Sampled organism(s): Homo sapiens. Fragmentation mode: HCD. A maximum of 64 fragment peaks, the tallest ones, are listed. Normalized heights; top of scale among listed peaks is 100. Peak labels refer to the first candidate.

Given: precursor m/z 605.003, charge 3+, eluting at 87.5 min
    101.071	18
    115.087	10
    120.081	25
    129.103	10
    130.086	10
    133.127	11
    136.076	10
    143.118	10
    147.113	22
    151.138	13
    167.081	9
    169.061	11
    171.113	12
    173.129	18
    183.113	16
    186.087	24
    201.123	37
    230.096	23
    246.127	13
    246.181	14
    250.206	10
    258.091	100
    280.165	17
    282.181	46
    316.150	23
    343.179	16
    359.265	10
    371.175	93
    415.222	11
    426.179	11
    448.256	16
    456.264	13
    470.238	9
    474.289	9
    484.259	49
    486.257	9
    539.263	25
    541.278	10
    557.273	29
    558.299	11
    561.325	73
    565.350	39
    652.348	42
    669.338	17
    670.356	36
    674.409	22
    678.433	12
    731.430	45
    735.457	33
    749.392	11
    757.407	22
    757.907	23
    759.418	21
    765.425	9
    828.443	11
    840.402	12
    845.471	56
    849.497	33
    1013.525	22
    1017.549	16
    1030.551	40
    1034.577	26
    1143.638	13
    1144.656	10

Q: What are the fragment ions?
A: int PC[Carbamidomethyl] (258.091) | int PC[Carbamidomethyl]I (371.175) | y5 (561.325) | y8 (845.471) | int PC[Carbamidomethyl]IL (484.259) | b3-H2O (282.181) | y7 (731.430) | b6-H2O (652.348) | y10 (1030.551) | b2 (201.123) | b6 (670.356) | b5 (557.273) | b5-H2O (539.263) | int GQ (186.087) | y14^2 iso1 (757.907) | int ISD (316.150) | int PC[Carbamidomethyl]-CO (230.096) | y1 (147.113) | y10-NH3 (1013.525) | y6 (674.409) | y14^2 (757.407) | imm Q (101.071) | a2 (173.129) | int PC[Carbamidomethyl]ILGQ (669.338) | b2-H2O (183.113) | y2 (246.181) | y11 (1143.638) | int LG (171.113) | int SDLV (415.222) | y8-NH3 (828.443) | int LG-CO (143.118) | y1-NH3 (130.086) | int PC[Carbamidomethyl]ILG (541.278) | y3 (359.265) | y1-H2O (129.103) | y4 (474.289)

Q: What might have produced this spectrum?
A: {"LSVPC[Carbamidomethyl]ILGQNGISDLVK": 0.99}

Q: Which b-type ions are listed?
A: b2, b5 and b6.

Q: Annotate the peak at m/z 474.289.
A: m/z 474.289 is due to y4, that is, the last 4 residues (DLVK), charge 1+.